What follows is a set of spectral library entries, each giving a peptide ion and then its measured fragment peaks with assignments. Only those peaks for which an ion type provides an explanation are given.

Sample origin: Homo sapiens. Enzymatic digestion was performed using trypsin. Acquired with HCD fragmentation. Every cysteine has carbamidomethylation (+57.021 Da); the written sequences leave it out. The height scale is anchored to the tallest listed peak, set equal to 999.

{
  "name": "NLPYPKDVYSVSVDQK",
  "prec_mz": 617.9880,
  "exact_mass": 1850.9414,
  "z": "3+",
  "ions": [[101.071,80,"imm Q"],[129.102,444,"y1-H2O"],[130.086,87,"y1-NH3"],[136.075,238,"imm Y"],[147.112,202,"y1"],[200.139,999,"a2"],[226.154,154,"int. PK"],[228.133,162,"b2"],[233.128,316,"int. PY-CO"],[258.144,135,"y2-NH3"],[261.123,122,"int. PY"],[275.171,146,"y2"],[390.197,86,"y3"],[576.294,198,"y5"],[675.367,71,"y6"],[682.855,214,"y12++"],[762.400,124,"y7"],[812.912,97,"y14++"],[925.457,113,"y8"],[1139.561,96,"y10"],[1364.693,82,"y12"]]
}
How sure: 0.99

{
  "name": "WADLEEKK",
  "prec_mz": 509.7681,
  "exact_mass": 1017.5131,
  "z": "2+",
  "ions": [[129.103,408,"y1-H2O"],[130.088,97,"y1-NH3"],[147.115,135,"y1"],[159.093,999,"imm W"],[201.125,106,"int. DL-CO"],[229.121,105,"int. DL"],[230.131,334,"a2"],[258.126,105,"b2"],[275.210,238,"y2"],[358.164,86,"int. DLE"],[386.242,113,"y3-H2O"],[404.253,120,"y3"],[501.254,391,"prec-NH3++"],[515.290,116,"y4-H2O"],[533.299,92,"y4"],[646.383,261,"y5"],[761.410,595,"y6"],[832.447,615,"y7"]]
}
How sure: 0.99

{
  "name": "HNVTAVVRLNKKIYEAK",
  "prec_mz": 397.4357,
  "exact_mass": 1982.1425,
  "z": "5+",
  "ions": [[110.071,196,"imm H"],[129.102,703,"y1-H2O"],[130.087,182,"y1-NH3"],[147.113,218,"y1"],[217.611,316,"b4-H2O++"],[218.150,641,"y2"],[226.616,141,"b4++"],[235.082,146,"b2-NH3"],[252.109,999,"b2"],[333.167,730,"b3-H2O"],[351.177,794,"b3"],[376.220,147,"y6++"],[434.215,330,"b4-H2O"],[454.613,467,"y11+++"],[487.636,480,"y12+++"],[505.249,107,"b5-H2O"],[510.255,264,"y4"],[511.316,779,"y13+++"],[523.260,125,"b5"],[546.329,241,"b14+++"],[623.338,395,"y5"],[681.415,169,"y11++"],[681.917,208,"y11++ M+1"],[751.436,112,"y6"]]
}
How sure: 0.99